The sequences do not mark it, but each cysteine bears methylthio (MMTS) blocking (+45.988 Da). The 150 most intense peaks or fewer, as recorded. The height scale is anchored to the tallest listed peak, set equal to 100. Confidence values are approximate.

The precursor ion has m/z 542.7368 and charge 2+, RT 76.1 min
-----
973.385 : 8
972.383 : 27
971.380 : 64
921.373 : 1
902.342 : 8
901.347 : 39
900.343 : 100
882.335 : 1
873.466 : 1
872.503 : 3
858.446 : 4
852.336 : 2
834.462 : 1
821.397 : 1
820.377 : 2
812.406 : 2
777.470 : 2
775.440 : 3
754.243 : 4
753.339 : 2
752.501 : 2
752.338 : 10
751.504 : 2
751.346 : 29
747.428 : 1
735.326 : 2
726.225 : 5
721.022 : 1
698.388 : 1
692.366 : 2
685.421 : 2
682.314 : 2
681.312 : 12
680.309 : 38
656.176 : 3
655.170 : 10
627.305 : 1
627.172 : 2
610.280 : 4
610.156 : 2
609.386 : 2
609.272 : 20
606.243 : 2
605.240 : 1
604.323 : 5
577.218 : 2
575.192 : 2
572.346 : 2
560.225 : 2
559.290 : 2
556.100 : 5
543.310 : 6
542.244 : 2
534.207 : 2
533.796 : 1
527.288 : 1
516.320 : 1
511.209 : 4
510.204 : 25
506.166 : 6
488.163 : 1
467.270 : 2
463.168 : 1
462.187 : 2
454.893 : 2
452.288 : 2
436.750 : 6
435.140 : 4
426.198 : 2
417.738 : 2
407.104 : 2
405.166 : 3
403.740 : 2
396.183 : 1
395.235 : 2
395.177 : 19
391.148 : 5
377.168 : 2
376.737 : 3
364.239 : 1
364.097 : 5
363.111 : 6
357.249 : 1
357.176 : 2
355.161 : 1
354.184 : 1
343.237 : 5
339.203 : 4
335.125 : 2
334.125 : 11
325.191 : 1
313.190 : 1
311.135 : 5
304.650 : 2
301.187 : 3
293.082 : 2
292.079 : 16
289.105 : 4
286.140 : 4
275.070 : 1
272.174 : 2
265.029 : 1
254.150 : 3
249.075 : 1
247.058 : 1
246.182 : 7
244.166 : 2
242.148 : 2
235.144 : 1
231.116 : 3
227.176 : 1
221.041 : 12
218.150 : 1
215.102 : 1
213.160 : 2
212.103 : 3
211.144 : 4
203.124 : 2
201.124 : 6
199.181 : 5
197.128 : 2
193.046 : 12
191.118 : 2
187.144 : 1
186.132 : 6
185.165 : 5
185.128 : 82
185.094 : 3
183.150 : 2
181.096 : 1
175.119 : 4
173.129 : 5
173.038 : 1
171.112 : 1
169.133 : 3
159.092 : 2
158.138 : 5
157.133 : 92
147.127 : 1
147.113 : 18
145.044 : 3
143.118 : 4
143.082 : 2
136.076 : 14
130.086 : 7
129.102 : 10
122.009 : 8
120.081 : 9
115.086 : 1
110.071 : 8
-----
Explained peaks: 115.086 internal AA-28, 129.102 y1-18, 130.086 y1-17, 143.082 internal AA, 143.118 internal AV-28, 147.113 y1, 157.133 a2, 158.138 a2 M+1, 171.112 internal AV, 185.128 b2, 186.132 b2 M+1, 193.046 internal AC-28, 215.102 internal VD, 221.041 internal AC, 242.148 internal AAV, 246.182 y2, 265.029 internal DC, 286.140 internal AVD, 292.079 internal ACA, 293.082 internal ACA M+1, 334.125 b3, 335.125 b3 M+1, 357.176 internal AAVD, 364.097 internal VDC, 377.168 y3-18, 391.148 internal CAAV, 395.177 y3, 396.183 y3 M+1, 405.166 b4, 435.140 internal AVDC, 463.168 internal VDCV, 510.204 y4, 511.209 y4 M+1, 609.272 y5, 610.280 y5 M+1, 680.309 y6, 681.312 y6 M+1, 682.314 y6 M+2, 751.346 y7, 882.335 y8-18, 900.343 y8, 901.347 y8 M+1, 971.380 y9, 972.383 y9 M+1, 973.385 y9 M+2
Plausible peptides:
- IACAAVDCVK | confident
Modified residues: only the fixed ones | Chemical formula: C43H77N11O13S4 | Calculated mass: 1083.4585 Da | Explained intensity: 71% | Bonds covered: 9 of 9 | Protein: Protein disulfide-isomerase A5 (Pdia5, Q5I0H9) | Position in protein: 447-456 | Neutral mass: 1083.459 Da | Order not shown by the fragments: none

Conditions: In terms of species, the sample is from Rattus norvegicus. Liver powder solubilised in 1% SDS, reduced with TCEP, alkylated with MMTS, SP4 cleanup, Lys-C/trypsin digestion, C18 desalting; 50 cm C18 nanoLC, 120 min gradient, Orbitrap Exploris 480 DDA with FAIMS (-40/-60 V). The sample: strain: BXH6 recombinant inbred; material: liver; genotype: Tuft1 nonsense mutant. The protein sample was treated with trypsin for digestion. The instrument in this experiment was Orbitrap Exploris 480; ions were fragmented by HCD.